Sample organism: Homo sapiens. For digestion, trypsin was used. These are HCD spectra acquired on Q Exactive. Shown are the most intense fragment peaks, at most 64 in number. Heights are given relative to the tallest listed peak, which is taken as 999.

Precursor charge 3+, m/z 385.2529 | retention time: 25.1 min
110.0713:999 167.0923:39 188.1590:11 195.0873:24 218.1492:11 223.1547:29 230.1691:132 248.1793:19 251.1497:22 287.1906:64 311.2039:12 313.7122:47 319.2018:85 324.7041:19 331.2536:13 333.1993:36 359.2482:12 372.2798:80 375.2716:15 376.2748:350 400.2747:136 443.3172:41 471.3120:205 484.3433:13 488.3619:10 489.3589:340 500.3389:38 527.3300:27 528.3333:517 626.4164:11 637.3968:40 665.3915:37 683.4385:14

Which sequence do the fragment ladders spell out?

Since the precursor at m/z 385.2529 has charge 3+, its neutral mass is 1152.737 Da.

With water plus a proton (19.018) as the starting point, the y ladder from the C-terminus reads:
y1 376.2748: +357.2570 = K(+229.16)
y2 489.3589: +113.0841 = L/I
y3 626.4164: +137.0575 = H
y4 683.4385: +57.0221 = G
Beyond the last y ion, up to the whole peptide (MH+): 470.31 = tentatively L/I + Q, after taking off the terminal +229.16, order unknown

b ions: N-terminus first, starting mass one proton (1.007):
b1 287.1906: +286.1833 = G with the terminal +229.16
b2 400.2747: +113.0841 = L/I
b3 471.3120: +71.0373 = A
b4 528.3333: +57.0213 = G
b5 665.3915: +137.0582 = H
MH+ less water exceeds the last b ion by 470.34, corresponding to tentatively K(+229.16) + L/I, order unknown

Assigned peptide (tmt)-GLAGHLK(tmt), theoretical mass 1152.738 Da. The ladders do not distinguish L from I.

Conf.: 99%
Interpreted peaks: 110.0713 -> Imm-H, 167.0923 -> int. GH-CO, 195.0873 -> int. GH, 223.1547 -> int. HL-CO, 230.1691 -> cleaved tag, 251.1497 -> int. HL, 287.1906 -> b(1), 313.7122 -> y(3)^2, 333.1993 -> b(5)^2, 359.2482 -> y(1)-NH3, 372.2798 -> a(2), 376.2748 -> y(1), 400.2747 -> b(2), 443.3172 -> a(3), 471.3120 -> b(3), 489.3589 -> y(2), 500.3389 -> a(4), 528.3333 -> b(4), 626.4164 -> y(3), 637.3968 -> a(5), 665.3915 -> b(5), 683.4385 -> y(4)